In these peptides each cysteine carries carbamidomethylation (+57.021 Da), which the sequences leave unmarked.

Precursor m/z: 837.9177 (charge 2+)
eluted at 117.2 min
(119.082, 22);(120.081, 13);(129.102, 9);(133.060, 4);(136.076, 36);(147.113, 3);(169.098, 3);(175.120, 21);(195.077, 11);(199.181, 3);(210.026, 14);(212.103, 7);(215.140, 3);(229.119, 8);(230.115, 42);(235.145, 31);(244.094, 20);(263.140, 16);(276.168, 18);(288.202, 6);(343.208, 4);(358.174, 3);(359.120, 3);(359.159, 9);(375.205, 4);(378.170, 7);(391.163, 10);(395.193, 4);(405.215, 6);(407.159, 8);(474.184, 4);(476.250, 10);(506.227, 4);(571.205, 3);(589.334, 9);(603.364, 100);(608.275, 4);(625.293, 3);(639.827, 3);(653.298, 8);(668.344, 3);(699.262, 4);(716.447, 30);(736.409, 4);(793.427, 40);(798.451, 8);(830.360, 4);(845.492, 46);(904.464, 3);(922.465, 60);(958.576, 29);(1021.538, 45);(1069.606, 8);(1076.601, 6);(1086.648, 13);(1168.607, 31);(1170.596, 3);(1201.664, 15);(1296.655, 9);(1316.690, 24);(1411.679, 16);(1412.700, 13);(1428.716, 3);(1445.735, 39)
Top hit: TQEDDQLEIPAFLR - very high, 99%
PTMs: none; Precursor error: -3.1 ppm; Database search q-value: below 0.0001; Order not fixed by the main ion series: T1-Q2, D5-Q6, P10-F12
Peak assignments:
- 603.36: y5
- 845.49: y7
- 230.12: b2
- 1445.74: y12
- 716.45: y6
- 958.58: y8
- 1316.69: y11
- 175.12: y1
- 244.09: int DQ
- 1201.66: y10
- 120.08: Imm-F
- 359.16: b3
- 1069.61: y9-NH3
- 212.10: b2-H2O
- 288.20: y2
- 830.36: b7
- 474.18: b4
- 699.26: b6-H2O
- 169.10: int PA
- 1428.72: y12-NH3
- 359.12: int DDQ
- 571.21: b5-H2O
Likely also present: VYDQFVEGFIAETR/2 at m/z 837.41, with b2 263.14, y2 276.17, b3 378.17, y4 476.25, b4 506.23, y5 589.33, b5 653.30, y7 793.43, y8 922.47, y9 1021.54, y10 1168.61

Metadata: Proteins were cut into peptides with trypsin. Mass spectrometer: Q Exactive.